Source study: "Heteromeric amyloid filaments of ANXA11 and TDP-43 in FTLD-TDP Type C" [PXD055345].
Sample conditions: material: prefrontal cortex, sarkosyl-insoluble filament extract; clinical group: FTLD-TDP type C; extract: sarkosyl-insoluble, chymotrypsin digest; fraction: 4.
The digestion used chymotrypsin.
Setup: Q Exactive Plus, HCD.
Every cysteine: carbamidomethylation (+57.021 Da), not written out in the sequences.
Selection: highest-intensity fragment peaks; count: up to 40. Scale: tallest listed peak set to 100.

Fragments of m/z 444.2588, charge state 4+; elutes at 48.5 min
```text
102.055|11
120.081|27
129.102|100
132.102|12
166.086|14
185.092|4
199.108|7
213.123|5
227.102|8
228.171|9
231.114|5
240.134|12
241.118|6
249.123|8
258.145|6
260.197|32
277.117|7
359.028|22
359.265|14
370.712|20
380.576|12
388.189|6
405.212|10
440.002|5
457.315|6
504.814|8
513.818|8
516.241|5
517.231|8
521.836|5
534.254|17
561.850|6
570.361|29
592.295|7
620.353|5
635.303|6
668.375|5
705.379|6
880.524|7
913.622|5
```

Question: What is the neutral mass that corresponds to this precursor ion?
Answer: Neutral mass = 4 × (m/z − 1.00728) = 1773.006 Da.

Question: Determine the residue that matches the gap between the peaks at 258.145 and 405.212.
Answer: The peaks are 147.067 apart, matching phenylalanine (F) with residue mass 147.068.

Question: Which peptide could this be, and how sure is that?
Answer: KEFETPEKANKIVKL - 0.99

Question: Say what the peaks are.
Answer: {"y1": 132.102, "y2": 260.197, "y3": 359.265, "y8": 913.622, "y8++": 457.315, "y9++": 521.836, "y10++": 570.361, "y10+++": 380.576, "b2": 258.145, "b3": 405.212, "b4": 534.254, "b5": 635.303, "y10-NH3++": 561.850, "b2-H2O": 240.134, "b2-NH3": 241.118, "b3-NH3": 388.189, "b4-H2O": 516.241, "b4-NH3": 517.231, "prec-NH3++++": 440.002, "int TP": 199.108, "int PE": 227.102, "int VK": 228.171, "int EF-CO": 249.123, "int EF": 277.117, "int PEKANK": 668.375, "E immonium": 102.055, "F immonium": 120.081}

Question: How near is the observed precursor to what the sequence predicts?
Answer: Computed m/z 444.2582, giving +1.4 ppm error.

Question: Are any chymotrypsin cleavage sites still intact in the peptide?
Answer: 1 skipped, after F3.